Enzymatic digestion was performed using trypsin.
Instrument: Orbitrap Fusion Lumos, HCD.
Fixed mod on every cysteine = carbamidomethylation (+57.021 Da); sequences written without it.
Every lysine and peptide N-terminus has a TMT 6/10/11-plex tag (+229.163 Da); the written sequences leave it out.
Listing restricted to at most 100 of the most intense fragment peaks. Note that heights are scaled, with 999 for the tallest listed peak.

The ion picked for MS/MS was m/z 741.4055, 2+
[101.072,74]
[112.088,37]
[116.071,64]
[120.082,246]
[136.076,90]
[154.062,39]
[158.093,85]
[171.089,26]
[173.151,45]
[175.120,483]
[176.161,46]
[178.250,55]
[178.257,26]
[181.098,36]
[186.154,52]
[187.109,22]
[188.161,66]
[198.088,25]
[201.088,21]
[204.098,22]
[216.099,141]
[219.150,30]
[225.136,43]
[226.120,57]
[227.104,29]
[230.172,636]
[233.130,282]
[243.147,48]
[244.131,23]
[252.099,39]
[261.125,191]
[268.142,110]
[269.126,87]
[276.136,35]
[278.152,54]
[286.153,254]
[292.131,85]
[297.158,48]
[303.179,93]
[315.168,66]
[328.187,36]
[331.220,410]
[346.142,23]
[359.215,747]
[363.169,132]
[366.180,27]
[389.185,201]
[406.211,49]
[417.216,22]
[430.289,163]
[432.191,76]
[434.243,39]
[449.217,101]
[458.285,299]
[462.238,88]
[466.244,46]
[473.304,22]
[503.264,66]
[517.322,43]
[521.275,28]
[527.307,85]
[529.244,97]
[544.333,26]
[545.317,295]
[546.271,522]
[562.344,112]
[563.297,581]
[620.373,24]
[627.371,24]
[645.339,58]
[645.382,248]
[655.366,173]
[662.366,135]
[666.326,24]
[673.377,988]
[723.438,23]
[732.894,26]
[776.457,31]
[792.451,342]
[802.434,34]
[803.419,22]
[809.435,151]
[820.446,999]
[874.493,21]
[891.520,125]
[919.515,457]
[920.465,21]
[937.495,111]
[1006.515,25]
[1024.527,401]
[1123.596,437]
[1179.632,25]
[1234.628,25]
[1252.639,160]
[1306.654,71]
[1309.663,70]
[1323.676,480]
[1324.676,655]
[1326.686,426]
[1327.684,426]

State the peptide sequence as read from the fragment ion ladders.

Precursor m/z 741.4055, charge 2+, neutral mass 1480.796 Da.

From the C-terminus, the y series, with water plus one proton (19.018) as its origin:
y1 175.120: +156.102 = R
y2 303.179: +128.059 = Q
y3 466.244: +163.065 = Y
y4 563.297: +97.053 = P
y5 662.366: +99.069 = V
y6 809.435: +147.069 = F
y7 937.495: +128.060 = Q
y8 1024.527: +87.032 = S
y9 1123.596: +99.069 = V
What is left from the last y ion to MH+: 358.21 = E with the terminal +229.16

From a start of one proton (1.007), the b ions read from the N-terminal end:
b1 359.215: +358.208 = E with the terminal +229.16
b2 458.285: +99.070 = V
b3 545.317: +87.032 = S
b4 673.377: +128.060 = Q
b5 820.446: +147.069 = F
b6 919.515: +99.069 = V
b8 1179.632: +260.117 = tentatively L/I + M(+15.99), or P + Y, order unknown
From the end of the b ladder to the whole peptide (MH+, less water): 284.16 = tentatively Q + R, order unknown

The match is the peptide EVSQFVPYQR. Its calculated mass is 1480.788 Da.

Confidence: almost certain
Peak annotations: 820.45 -> b5+; 673.38 -> b4+; 359.22 -> b1+; 230.17 -> intact tag; 563.30 -> y4+; 546.27 -> y4-NH3+; 175.12 -> y1+; 919.52 -> b6+; 1123.60 -> y9+; 331.22 -> a1+; 1024.53 -> y8+; 792.45 -> a5+; 458.29 -> b2+; 545.32 -> b3+; 233.13 -> int. PY-CO; 286.15 -> y2-NH3+; 645.38 -> a4+; 120.08 -> immonium F; 389.19 -> int. PYQ; 261.13 -> int. PY; 655.37 -> b4-H2O+; 430.29 -> a2+; 809.44 -> y6+; 216.10 -> int. SQ; 662.37 -> y5+; 363.17 -> int. SQF; 891.52 -> a6+; 937.50 -> y7+; 449.22 -> y3-NH3+; 303.18 -> y2+; 136.08 -> immonium Y; 462.24 -> int. VSQF; 158.09 -> y1-NH3+; 292.13 -> int. YQ; 527.31 -> b3-H2O+; 101.07 -> immonium Q; 315.17 -> int. VSQ; 645.34 -> y5-NH3+; 297.16 -> int. VSQ-H2O; 466.24 -> y3+; 517.32 -> a3+; 112.09 -> immonium R-NH3; 276.14 -> int. QF; 802.43 -> b5-H2O+; 732.89 -> precursor-NH3++; 1179.63 -> b8+; 1006.52 -> y8-H2O+; 198.09 -> int. SQ-H2O; 187.11 -> int. VS; 803.42 -> b5-NH3+; 920.47 -> y7-NH3+